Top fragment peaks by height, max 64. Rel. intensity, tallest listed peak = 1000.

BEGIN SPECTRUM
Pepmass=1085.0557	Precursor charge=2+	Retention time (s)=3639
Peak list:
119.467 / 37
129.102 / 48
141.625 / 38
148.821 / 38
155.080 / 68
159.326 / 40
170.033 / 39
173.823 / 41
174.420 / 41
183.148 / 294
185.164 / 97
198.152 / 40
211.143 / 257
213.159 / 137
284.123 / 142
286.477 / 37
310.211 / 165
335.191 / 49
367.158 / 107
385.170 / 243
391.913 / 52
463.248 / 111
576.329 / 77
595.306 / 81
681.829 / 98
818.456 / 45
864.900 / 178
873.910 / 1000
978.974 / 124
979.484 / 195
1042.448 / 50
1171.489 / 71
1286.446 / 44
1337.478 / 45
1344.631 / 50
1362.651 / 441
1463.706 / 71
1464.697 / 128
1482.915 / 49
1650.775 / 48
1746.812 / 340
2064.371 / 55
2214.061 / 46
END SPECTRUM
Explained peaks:
335.191: y(3) +TSK
463.248: y(5) +GA
576.329: y(6) +L
818.456: y(8) +LE
1362.651: y(13)
681.829: y(13)(2+)
1463.706: y(14) +T
1746.812: y(17) +PGE
873.910: y(17)(2+)
978.974: y(19)(2+) +PL
213.159: b(2) +LV
310.211: b(3) +P
129.102: y(1)-18
1344.631: y(13)-18
864.900: y(17)-18(2+)
185.164: a(2)
155.080: int PG
183.148: int PL-28
211.143: int PL
284.123: int PGE
385.170: int PGET
595.306: int PLPGET
Matches:
1. LVPLPGETPESC[Carbamidomethyl]ALELGATSK	good, 90%
Mods: carbamidomethylation on C12
Elemental formula: C94H157N23O33S
Share of listed intensity explained: 77%
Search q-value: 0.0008
Order not shown by the fragments: L1-V2, P5-E7, P9-A13, L14-E15, G17-A18, T19-K21

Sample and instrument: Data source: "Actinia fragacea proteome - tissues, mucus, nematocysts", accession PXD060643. The sample analysed here came from Actinia fragacea. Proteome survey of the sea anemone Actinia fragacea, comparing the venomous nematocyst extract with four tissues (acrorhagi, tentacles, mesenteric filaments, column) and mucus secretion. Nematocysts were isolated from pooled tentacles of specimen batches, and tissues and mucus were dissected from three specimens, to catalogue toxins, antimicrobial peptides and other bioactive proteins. Experimental condition: extract: SDT buffer protein extract, trypsin digest. Digest: trypsin. The instrument was Q Exactive HF.